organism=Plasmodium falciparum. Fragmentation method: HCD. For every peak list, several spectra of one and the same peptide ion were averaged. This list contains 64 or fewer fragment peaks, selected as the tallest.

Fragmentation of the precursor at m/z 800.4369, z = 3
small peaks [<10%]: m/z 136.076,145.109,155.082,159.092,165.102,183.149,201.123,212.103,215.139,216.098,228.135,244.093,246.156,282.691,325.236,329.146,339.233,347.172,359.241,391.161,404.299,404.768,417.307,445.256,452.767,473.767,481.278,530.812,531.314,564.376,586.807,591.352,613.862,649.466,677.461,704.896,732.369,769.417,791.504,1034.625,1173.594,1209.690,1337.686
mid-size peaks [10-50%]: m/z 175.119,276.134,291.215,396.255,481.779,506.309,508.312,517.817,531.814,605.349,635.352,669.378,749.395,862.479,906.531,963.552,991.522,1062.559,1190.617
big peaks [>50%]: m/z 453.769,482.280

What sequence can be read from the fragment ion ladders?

Given a precursor m/z of 800.4369 and a charge of 3+, the neutral mass equals 2398.289 Da.

y fragments, read from the C-terminus, starting with one water and one proton (19.018):
y1 175.119: +156.101 = R
y2 246.156: +71.037 = A
y3 359.241: +113.085 = L/I
y4 506.309: +147.068 = F
y5 635.352: +129.043 = E
y6 749.395: +114.043 = N
y7 862.479: +113.084 = L/I
y8 991.522: +129.043 = E
y9 1062.559: +71.037 = A
y10 1190.617: +128.058 = Q
y11 1337.686: +147.069 = F
Step from the final y ion to the whole peptide (MH+): 1061.61 = a gap of unknown composition

b-ion ladder, read starting at the N-terminus, from a single proton (1.007):
b1 417.307: +416.300 = K(+144.10) with the terminal +144.10
b2 564.376: +147.069 = F
b3 677.461: +113.085 = L/I
b4 791.504: +114.043 = N
b5 906.531: +115.027 = D
b6 963.552: +57.021 = G
b8 1209.690: +246.138 = perhaps F + V (order unknown)

Between the cleavages of b 963.552 and y 1337.686, by the precursor mass: 99.07 = V

The matching sequence is (itraq4)-K(itraq4)FINDGVFQAELNEFLAR, which has a calculated mass of 2398.289 Da. The ladders do not distinguish L from I.

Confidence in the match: secure
Fragment ions: 482.280 = b6^2; 453.769 = b5^2; 531.814 = b7^2; 963.552 = b6; 749.395 = y6; 1062.559 = y9; 862.479 = y7; 991.522 = y8; 506.309 = y4; 175.119 = y1; 906.531 = b5; 635.352 = y5; 669.378 = b9^2; 396.255 = b4^2; 605.349 = b8^2; 276.134 = int FQ; 1190.617 = y10; 677.461 = b3; 791.504 = b4; 564.376 = b2; 359.241 = y3; 1173.594 = y10-NH3; 1337.686 = y11; 246.156 = y2; 586.807 = y10-H2O^2; 339.233 = b3^2; 1209.690 = b8; 145.109 = intact tag; 704.896 = b10^2; 769.417 = b11^2; 473.767 = b6-NH3^2; 417.307 = b1; 329.146 = int QAE; 244.093 = int NE; 391.161 = int NEF; 228.135 = int IN; 649.466 = a3; 732.369 = y6-NH3; 347.172 = int FQA; 216.098 = int NE-CO; 445.256 = b5-NH3^2; 282.691 = b2^2